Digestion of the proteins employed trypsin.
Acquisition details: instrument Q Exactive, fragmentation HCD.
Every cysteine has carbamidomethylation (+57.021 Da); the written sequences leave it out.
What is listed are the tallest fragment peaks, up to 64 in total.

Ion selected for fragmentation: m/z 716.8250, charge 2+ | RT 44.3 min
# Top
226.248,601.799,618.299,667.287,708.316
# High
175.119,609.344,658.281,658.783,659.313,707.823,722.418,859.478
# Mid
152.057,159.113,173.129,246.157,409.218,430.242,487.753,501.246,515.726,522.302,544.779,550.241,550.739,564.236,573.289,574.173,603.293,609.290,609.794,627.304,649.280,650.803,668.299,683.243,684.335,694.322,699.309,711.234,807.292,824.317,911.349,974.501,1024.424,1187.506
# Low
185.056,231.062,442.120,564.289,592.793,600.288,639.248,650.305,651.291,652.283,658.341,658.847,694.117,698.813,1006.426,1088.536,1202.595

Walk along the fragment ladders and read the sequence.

Precursor at m/z 716.8250 and 2+, hence neutral mass 1431.635 Da.

y series read C-terminus first; origin at water plus a proton (19.018):
y1 175.119: +156.101 = R
y2 246.157: +71.038 = A
y3 409.218: +163.061 = Y
y4 522.302: +113.084 = L/I
y5 609.344: +87.042 = S
y6 722.418: +113.074 = L/I
y7 859.478: +137.060 = H
y8 974.501: +115.023 = D
y9 1088.536: +114.035 = N
y(n) 1202.595: +114.059 = maybe N, or G + G
Last y -> MH+ (whole peptide): 230.05 = maybe D + D

b ladder (N-terminus first), start = proton (1.007):
b2 231.062: +230.055 = maybe D + D
b(n) 574.173: +343.111 = a gap (residues unknown)
b(n) 711.234: +137.061 = H
b(n) 824.317: +113.083 = L/I
b(n) 911.349: +87.032 = S
b(n) 1024.424: +113.075 = L/I
b(n) 1187.506: +163.082 = Y
Subtract the last b ion from the whole peptide (MH+, less water): 227.13 = a mass that would fit A + R, or L/I + N, or Q + V

That gives [gap 230.055][gap 114.059]NDHLSLYAR; these steps do not settle the rest. Read L as L or I.

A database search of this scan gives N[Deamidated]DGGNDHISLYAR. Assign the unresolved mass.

- N[Deamidated]D: calculated 230.054, observed 230.055
- GG: calculated 114.043, observed 114.059
Peptide mass: 1431.638 Da (calculated).

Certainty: 99%
Assignments: 601.799 y11++, 708.316 parent-NH3++, 609.344 y5, 659.313 y12++, 707.823 parent-H2O++, 722.418 y6, 175.119 y1, 859.478 y7, 711.234 b7, 409.218 y3, 974.501 y8, 246.157 y2, 824.317 b8, 430.242 y7++, 522.302 y4, 573.289 y10++, 574.173 b6, 1187.506 b11, 650.803 y12-NH3++, 544.779 y9++, 683.243 a7, 487.753 y8++, 911.349 b9, 807.292 b8-NH3, 1024.424 b10, 592.793 y11-H2O++, 1202.595 y11, 564.289 y10-H2O++, 231.062 b2, 650.305 y12-H2O++, 1088.536 y9, 1006.426 b10-H2O, 442.120 b5-NH3